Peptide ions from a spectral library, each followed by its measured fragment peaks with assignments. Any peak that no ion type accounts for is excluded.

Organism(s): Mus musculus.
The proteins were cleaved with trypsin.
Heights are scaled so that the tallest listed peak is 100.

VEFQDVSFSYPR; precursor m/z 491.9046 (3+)
120.081 / 100 imm(F)
522.266 / 61 y4
756.367 / 59 y6
175.119 / 43 y1
201.123 / 33 a2
669.335 / 31 y5
101.071 / 29 imm(Q)
391.161 / 28 FQD internal
255.145 / 26 y2-NH3
435.234 / 23 y3
136.075 / 22 imm(Y)
272.171 / 21 y2
619.273 / 19 b5
229.118 / 18 b2
376.190 / 6 b3
Match confidence: 0.99

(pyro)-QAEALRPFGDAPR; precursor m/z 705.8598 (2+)
1068.509 / 100 b10
343.208 / 94 y3
759.377 / 35 y7
175.119 / 24 y1
255.145 / 17 y2-NH3
550.304 / 15 y10^2
383.156 / 14 b4
1139.547 / 14 b11
652.340 / 13 b6
312.118 / 9 b3
272.172 / 7 y2
898.449 / 6 y8-NH3
120.081 / 6 imm(F)
112.088 / 4 imm(R-NH3)
326.181 / 4 y3-NH3
101.072 / 4 imm(Q)
158.092 / 4 y1-NH3
201.087 / 3 AE internal
380.192 / 3 y7^2
102.055 / 3 imm(E)
1236.592 / 3 b12
697.349 / 3 prec-NH3^2
155.081 / 3 a2
185.129 / 3 AL internal
Match confidence: 0.99

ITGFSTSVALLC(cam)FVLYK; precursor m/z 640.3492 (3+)
829.426 / 100 y6
942.511 / 65 y7
407.174 / 53 C(cam)FV internal
310.176 / 53 y2
120.081 / 51 imm(F)
423.260 / 46 y3
669.397 / 37 y5
520.258 / 37 LC(cam)FV internal
147.113 / 36 y1
187.144 / 29 a2
1055.595 / 28 y8
522.330 / 26 y4
215.139 / 25 b2
308.106 / 23 C(cam)F internal
1126.631 / 23 y9
130.086 / 22 y1-NH3
133.043 / 19 imm(C(cam))
129.102 / 19 y1-H2O
280.111 / 18 C(cam)F-CO internal
274.121 / 17 LC(cam) internal
676.326 / 17 b7-H2O
864.448 / 16 b9
421.190 / 15 LC(cam)F internal
846.430 / 15 b9-H2O
136.076 / 14 imm(Y)
157.133 / 12 AL-CO internal
185.128 / 10 AL internal
247.143 / 10 FV internal
306.144 / 9 TGF internal
775.402 / 9 b8-H2O
360.229 / 8 FVL internal
793.408 / 8 b8
254.150 / 8 b3-H2O
488.253 / 7 b5-H2O
387.205 / 7 LLC(cam) internal
694.340 / 7 b7
959.516 / 7 b10-H2O
977.526 / 6 b10
589.300 / 6 b6-H2O
Match confidence: 0.99

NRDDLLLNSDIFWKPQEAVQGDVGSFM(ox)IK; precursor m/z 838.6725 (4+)
727.372 / 100 b6
698.353 / 89 y6
1156.557 / 81 b10
969.471 / 78 y9
840.456 / 69 b7
120.081 / 48 imm(F)
159.092 / 39 imm(W)
614.288 / 38 b5
554.297 / 37 y4
129.102 / 36 y1-H2O
355.160 / 35 PQE internal
634.358 / 34 y6-CH4SO
1097.528 / 32 y10
797.420 / 31 y7
426.197 / 31 PQEA internal
1269.642 / 31 b11
1080.501 / 29 y10-NH3
905.470 / 28 b15-H2O^2
306.159 / 28 FW-CO internal
954.496 / 24 b8
1416.715 / 23 b12
101.071 / 22 imm(Q)
540.262 / 21 y10-H2O^2
228.134 / 21 LN internal
525.267 / 20 PQEAV internal
226.118 / 20 PQ internal
1602.780 / 20 b13
641.331 / 19 y5
501.204 / 17 b4
1078.540 / 17 b18^2
578.781 / 16 b10^2
202.082 / 16 NS internal
912.444 / 16 y8
1033.525 / 15 y10-CH4SO
407.232 / 14 y3
147.112 / 13 y1
301.114 / 13 QGD internal
334.156 / 13 FW internal
317.109 / 13 NSD internal
733.423 / 13 y7-CH4SO
483.255 / 12 KPQE internal
1621.785 / 11 y15
171.113 / 11 AV internal
430.193 / 11 LNSD internal
315.181 / 11 WK internal
Match confidence: 0.99